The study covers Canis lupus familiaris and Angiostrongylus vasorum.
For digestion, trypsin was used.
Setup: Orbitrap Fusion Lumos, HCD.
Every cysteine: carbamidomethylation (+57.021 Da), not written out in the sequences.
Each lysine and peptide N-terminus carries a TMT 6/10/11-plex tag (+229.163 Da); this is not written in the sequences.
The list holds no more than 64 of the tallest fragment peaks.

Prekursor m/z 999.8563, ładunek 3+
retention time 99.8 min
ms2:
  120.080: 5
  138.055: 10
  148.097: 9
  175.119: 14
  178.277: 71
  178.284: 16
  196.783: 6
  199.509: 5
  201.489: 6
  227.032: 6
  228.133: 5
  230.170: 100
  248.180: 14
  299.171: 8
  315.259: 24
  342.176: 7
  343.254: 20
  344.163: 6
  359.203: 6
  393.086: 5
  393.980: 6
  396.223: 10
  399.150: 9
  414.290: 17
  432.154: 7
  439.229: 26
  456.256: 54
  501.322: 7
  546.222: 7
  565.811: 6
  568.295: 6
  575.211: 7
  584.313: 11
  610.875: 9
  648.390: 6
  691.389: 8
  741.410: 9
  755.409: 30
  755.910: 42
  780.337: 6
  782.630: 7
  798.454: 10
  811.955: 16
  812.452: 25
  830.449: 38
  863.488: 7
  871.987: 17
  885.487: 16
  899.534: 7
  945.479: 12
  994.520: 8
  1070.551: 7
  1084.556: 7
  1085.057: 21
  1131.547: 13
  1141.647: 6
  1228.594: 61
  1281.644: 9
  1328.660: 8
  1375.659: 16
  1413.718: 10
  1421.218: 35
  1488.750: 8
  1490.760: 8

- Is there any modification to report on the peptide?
  No, nothing to report.

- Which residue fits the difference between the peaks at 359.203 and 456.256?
  With a residue mass of 97.053, proline (P) matches the gap of 97.053.

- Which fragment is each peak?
  y1 +R (175.119) | y3 +PS (359.203) | y4 +P (456.256) | y5 +Q (584.313) | y7 +FV (830.449) | y8 +D (945.479) | y10 +GE (1131.547) | y11 +P (1228.594) | y12 +F (1375.659) | y13 +L (1488.750) | b1 +I (343.254) | b2 +A (414.290) | b3 +S (501.322) | b4 +F (648.390) | b6 +SQ (863.488) | b7(2+) +K (610.875) | b9(2+) +CE (755.409) | b10(2+) +L (811.955) | b11(2+) +F (885.487) | b15(2+) (1084.556) | y3-17 (342.176) | y4-17 (439.229) | a1 (315.259) | int(VQ) (228.133) | int(PGED) (399.150) | int(PGEDF) (546.222) | imm(F) (120.080) | tag ion (230.170) | b9(2+) iso1 (755.910) | b10(2+) iso1 (812.452)

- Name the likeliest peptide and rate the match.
  IASFSQKCELFPGEDFVQPPSR
Confidence: 99%

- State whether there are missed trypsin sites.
  1 skipped, after K7.

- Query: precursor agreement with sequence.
  Theoretical m/z = 999.8563, thus error = 0.0 ppm.

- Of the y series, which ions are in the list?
  y1, y3, y4, y5, y7, y8, y10, y11, y12 and y13.

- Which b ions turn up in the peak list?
  b1, b2, b3, b4, b6, b7, b9, b10, b11 and b15.